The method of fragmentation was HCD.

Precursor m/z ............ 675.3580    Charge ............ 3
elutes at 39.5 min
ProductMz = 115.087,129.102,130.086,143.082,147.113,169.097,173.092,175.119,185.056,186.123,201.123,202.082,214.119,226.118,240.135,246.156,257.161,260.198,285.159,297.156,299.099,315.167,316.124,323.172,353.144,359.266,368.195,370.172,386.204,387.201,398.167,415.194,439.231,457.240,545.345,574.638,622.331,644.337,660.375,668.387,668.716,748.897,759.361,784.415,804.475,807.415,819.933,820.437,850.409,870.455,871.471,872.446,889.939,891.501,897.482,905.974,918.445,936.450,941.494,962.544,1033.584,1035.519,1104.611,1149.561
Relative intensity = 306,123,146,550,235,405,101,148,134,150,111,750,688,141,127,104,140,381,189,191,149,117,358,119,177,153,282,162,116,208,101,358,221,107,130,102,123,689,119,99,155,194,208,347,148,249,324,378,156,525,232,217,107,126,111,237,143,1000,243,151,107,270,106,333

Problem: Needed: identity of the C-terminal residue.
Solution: That is arginine (R).

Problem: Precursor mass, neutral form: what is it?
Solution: Neutral mass: 2023.052 Da; formula: (m/z − 1.00728) × 3.

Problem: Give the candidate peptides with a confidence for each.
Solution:
- AAAATAASFSAAAASPQKYLR: 99%

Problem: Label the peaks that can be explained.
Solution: 115.087 (a2), 143.082 (b2), 175.119 (y1), 186.123 (a3), 214.119 (b3), 257.161 (a4), 285.159 (b4), 315.167 (AAAT internal), 368.195 (b5-18), 386.204 (b5), 439.231 (b6-18), 457.240 (b6), 748.897 (y14^2+), 784.415 (y15^2+), 804.475 (y6), 819.933 (y16^2+), 820.437 (y16^2+ isotope), 870.455 (y17^2+), 891.501 (y7), 905.974 (y18^2+), 941.494 (y19^2+), 962.544 (y8), 1033.584 (y9), 1104.611 (y10)

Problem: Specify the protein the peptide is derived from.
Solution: Akirin-2 (AKIRIN2, Q53H80), residues 43 to 63.

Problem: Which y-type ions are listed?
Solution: y1, y6, y7, y8, y9, y10, y14, y15, y16, y17, y18 and y19.